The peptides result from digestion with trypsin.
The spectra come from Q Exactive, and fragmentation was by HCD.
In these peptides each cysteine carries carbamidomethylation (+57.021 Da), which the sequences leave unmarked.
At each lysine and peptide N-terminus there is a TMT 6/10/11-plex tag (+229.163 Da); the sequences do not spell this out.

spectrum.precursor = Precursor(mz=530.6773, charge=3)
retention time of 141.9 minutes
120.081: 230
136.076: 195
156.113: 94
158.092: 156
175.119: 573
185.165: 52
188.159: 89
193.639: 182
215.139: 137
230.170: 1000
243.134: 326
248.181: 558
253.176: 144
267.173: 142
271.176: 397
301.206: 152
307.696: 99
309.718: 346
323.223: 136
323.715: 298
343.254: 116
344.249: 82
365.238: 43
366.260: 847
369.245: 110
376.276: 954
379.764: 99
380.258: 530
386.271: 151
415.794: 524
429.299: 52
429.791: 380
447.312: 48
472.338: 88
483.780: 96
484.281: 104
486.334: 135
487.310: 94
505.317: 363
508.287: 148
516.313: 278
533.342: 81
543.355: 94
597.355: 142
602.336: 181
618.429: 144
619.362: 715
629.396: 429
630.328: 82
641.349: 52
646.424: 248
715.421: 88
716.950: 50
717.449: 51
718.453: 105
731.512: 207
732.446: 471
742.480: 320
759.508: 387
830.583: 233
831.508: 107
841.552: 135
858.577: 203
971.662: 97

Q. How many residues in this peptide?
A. The peptide has 9 residues.

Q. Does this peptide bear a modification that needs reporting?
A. The answer is no.

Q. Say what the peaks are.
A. 376.276 (y1+ +K), 505.317 (y2+ +E), 619.362 (y3+ +N), 732.446 (y4+ +L), 831.508 (y5+ +V), 386.271 (b1+ +R), 193.639 (b1++), 533.342 (b2+ +F), 267.173 (b2++), 646.424 (b3+ +I), 323.715 (b3++), 759.508 (b4+ +L), 380.258 (b4++), 858.577 (b5+ +V), 429.791 (b5++), 971.662 (b6+ +L), 486.334 (b6++), 543.355 (b7++ +N), 487.310 (y2-H2O+), 602.336 (y3-NH3+), 715.421 (y4-NH3+), 516.313 (b2-NH3+), 629.396 (b3-NH3+), 742.480 (b4-NH3+), 841.552 (b5-NH3+), 618.429 (a3+), 731.512 (a4+), 830.583 (a5+), 120.081 (immonium F), 230.170 (cleaved tag)

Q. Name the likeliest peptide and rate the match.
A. RFILVLNEK (prob. 99%)

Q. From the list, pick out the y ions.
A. y1, y2, y3, y4 and y5.

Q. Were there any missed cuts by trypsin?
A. The sequence shows 1: after R1.

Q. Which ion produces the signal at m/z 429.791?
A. Ion b5++ is the peak at m/z 429.791: the first 5 residues (RFILV), charge 2+.